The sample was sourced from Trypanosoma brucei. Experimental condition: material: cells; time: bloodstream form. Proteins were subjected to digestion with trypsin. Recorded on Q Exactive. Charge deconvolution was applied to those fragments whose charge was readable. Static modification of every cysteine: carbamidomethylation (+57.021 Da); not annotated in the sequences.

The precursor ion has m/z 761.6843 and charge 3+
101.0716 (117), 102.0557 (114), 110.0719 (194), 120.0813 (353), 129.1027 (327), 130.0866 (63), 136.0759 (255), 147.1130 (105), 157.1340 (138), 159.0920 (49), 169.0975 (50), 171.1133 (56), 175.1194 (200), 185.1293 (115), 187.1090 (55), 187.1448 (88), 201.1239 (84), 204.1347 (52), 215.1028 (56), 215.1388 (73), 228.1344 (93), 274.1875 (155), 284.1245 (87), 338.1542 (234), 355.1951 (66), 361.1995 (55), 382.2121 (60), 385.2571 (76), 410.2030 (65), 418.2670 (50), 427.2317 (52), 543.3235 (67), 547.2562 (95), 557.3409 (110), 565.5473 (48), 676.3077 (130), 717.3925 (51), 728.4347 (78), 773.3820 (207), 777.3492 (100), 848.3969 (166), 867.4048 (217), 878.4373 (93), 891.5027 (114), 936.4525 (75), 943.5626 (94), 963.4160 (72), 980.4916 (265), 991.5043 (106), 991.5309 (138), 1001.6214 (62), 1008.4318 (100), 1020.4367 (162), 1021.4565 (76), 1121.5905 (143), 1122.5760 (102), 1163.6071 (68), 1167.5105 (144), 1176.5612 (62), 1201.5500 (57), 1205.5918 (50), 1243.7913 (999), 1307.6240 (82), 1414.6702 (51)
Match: EAIEKEESTVFGDATEGEWR, very likely, 90%
Formula: C98H147N25O38 | Backbone bonds with an ion: 9 of 19 | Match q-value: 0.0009 | Taxon: Trypanosoma brucei
Annotated peaks: 102.06 = a1; 120.08 = imm(F); 159.09 = imm(W); 175.12 = y1; 361.20 = y2; 547.26 = y4; 676.31 = y5; 777.35 = y6; 848.40 = y7; 963.42 = y8; 1020.44 = y9; 1167.51 = y10